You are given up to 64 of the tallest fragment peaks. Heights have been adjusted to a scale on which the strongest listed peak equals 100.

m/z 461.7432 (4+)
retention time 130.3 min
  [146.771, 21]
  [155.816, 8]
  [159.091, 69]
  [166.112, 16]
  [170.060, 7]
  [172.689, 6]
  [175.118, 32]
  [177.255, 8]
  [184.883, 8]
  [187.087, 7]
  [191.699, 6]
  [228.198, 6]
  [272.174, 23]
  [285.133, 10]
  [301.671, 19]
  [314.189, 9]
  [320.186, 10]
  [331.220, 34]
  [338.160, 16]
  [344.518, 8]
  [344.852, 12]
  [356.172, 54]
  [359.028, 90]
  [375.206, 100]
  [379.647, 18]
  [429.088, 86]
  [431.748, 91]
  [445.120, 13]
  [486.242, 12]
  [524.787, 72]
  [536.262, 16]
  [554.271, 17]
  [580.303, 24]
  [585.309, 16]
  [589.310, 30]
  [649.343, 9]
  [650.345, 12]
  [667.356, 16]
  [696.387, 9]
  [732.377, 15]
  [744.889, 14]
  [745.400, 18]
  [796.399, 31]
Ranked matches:
1) AFHPTLEWIFVGDRR | near certain, 99%
PTMs: none; Chemical formula: C87H126N24O21; Monoisotopic mass: 1842.9529 Da; Share of listed intensity explained: 64%; Backbone bonds with an ion: 9 of 14; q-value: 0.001; Neutral mass: 1842.944 Da; Peptide ends: one end was not made by the enzyme; Residues whose order the peaks leave open: A1-H3, P4-T5, V11-D13
Fragment annotation: {"y1 +R": 175.118, "y2 +R": 331.220, "y2++": 166.112, "y5++ +VGD": 301.671, "y6++ +F": 375.206, "y7++ +I": 431.748, "y8++ +W": 524.787, "y9++ +E": 589.310, "b3 +AFH": 356.172, "b5 +PT": 554.271, "b6 +L": 667.356, "b7 +E": 796.399, "y2-NH3": 314.189, "y4-NH3": 486.242, "y5-NH3": 585.309, "y6-NH3": 732.377, "y9-H2O++": 580.303, "b3-H2O": 338.160, "b5-H2O": 536.262, "b6-H2O": 649.343, "internal FH": 285.133, "imm(W)": 159.091}

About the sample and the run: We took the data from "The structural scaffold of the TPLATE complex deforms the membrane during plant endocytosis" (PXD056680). Taxonomy: Arabidopsis thaliana. The proteins were cleaved with trypsin.